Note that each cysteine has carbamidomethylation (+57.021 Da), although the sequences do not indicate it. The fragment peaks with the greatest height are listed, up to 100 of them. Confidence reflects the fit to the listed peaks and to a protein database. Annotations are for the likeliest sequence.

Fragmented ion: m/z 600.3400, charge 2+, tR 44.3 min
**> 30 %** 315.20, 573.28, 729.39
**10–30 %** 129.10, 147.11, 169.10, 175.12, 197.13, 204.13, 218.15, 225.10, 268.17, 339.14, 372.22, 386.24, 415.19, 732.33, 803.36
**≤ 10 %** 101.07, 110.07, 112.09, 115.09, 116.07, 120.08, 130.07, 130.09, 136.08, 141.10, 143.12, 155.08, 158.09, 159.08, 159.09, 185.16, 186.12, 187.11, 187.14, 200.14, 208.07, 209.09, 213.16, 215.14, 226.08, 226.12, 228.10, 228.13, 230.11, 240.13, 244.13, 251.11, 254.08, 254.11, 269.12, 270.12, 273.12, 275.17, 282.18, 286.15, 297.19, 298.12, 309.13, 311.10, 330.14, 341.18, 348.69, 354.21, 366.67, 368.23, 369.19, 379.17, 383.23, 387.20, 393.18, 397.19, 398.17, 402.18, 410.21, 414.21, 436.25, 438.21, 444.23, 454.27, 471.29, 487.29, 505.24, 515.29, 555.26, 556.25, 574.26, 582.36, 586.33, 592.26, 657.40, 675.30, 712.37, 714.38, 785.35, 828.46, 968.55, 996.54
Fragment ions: 147.11 (y1 +K), 204.13 (y2 +G), 275.17 (y3 +A), 372.22 (y4 +P), 471.29 (y5 +V), 515.29 (b5), 729.39 (b7 +VD), 828.46 (b8 +V), 996.54 (b10 +PA), 129.10 (y1-H2O), 130.09 (y1-NH3), 186.12 (y2-H2O), 187.11 (y2-NH3), 354.21 (y4-H2O), 454.27 (y5-NH3), 712.37 (b7-NH3), 968.55 (a10), 226.12 (int(PAG)), 268.17 (int(VPA)), 112.09 (imm R-NH3)
Shortlist: {"RTGSIVDVPAGK": "99%"}
Modified residues: none | Formula: C51H90N16O17 | Mass error: -1.3 ppm | Share of listed intensity explained: 27% | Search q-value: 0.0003 | Neutral mass: 1198.665 Da | Residues the ladder does not order: R1-I5, V6-D7

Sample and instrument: Sample source (organism): Arabidopsis thaliana. Conditions of this sample: genotype: FER-GFP transgenic; treatment: FER-GFP pull-down. Digest: trypsin. Note that the data were acquired on Q Exactive Plus with HCD fragmentation.